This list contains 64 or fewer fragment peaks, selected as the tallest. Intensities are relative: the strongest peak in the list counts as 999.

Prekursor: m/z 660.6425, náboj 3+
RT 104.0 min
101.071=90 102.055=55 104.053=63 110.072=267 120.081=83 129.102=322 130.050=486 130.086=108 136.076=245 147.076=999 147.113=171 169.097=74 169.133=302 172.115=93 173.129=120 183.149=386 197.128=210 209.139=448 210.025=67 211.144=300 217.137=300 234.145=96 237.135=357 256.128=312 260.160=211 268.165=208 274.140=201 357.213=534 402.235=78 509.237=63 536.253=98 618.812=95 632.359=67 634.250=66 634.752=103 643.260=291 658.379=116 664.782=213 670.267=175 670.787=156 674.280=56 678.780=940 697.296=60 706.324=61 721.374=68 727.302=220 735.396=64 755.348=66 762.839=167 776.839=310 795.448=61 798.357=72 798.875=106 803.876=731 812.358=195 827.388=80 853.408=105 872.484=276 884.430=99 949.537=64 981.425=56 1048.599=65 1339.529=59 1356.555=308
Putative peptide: W[Dioxidation]QNVHFHC[Carbamidomethyl]SGAPVAPLQ [0.80]; alternatively another sequence or form [0.20]
Peak identities:
101.07 → imm Q
110.07 → imm H
120.08 → imm F
130.05 → y1-NH3
147.08 → y1
169.10 → int(AP)
169.13 → int(PV-CO)
183.15 → int(PL-CO)
197.13 → int(PV)
209.14 → int(VH-CO)
211.14 → int(PL)
237.14 → int(VH)
260.16 → y2
268.17 → int(APV)
357.21 → y3
634.25 → b10-H2O++
634.75 → b10-NH3++
643.26 → b10++
670.27 → b11-NH3++
678.78 → b11++
727.30 → b12++
735.40 → y8-NH3
776.84 → b13++
812.36 → b14++
981.43 → b7
1339.53 → b11-NH3
1356.56 → b11

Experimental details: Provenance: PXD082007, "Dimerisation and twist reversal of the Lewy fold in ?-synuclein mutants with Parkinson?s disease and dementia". The sample material stems from Homo sapiens. Experimental condition: material: brain; extract: sarkosyl-insoluble fraction; clinical group: Parkinson's disease; method: label-free LC-MS/MS, Q Exactive Plus. Digestion: trypsin. Ion dissociation was performed by HCD.